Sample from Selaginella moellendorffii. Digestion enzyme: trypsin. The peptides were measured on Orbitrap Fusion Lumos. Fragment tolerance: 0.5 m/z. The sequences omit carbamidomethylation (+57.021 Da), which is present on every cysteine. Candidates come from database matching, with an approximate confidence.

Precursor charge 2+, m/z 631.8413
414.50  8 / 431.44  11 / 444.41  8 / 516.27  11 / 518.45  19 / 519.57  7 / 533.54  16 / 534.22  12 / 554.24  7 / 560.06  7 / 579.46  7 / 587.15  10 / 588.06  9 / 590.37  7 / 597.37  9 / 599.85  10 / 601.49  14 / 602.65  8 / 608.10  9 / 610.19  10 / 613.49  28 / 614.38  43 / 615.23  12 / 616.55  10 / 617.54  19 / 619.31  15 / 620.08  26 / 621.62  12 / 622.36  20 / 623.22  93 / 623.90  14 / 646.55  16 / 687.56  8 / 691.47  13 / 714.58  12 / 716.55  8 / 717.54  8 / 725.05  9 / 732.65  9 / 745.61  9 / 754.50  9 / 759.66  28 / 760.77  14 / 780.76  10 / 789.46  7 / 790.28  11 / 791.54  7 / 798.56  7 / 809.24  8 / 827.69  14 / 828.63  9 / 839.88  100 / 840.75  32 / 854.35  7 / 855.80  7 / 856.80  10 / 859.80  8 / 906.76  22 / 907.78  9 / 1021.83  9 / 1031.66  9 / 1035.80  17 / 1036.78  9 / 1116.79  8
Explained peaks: 414.50: y4-NH3; 431.44: y4; 518.45: y5; 519.57: y5 13C; 617.54: b5; 623.22: precursor-H2O^2; 646.55: y6; 745.61: b6; 759.66: y7; 760.77: y7 13C; 906.76: y8; 907.78: y8 13C; 1035.80: y9; 1036.78: y9 13C; 1116.79: b10
Interpretation: LNEFLQSNGIK (confidence 99%)
Mods: none; Elemental formula: C56H91N15O18; Calculated mass: 1261.6667 Da; Precursor mass error: +1.1 ppm; Share of listed intensity explained: 30%; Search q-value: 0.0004; Observed mass: 1261.668 Da; Order not shown by the fragments: L1-N2, N8-I10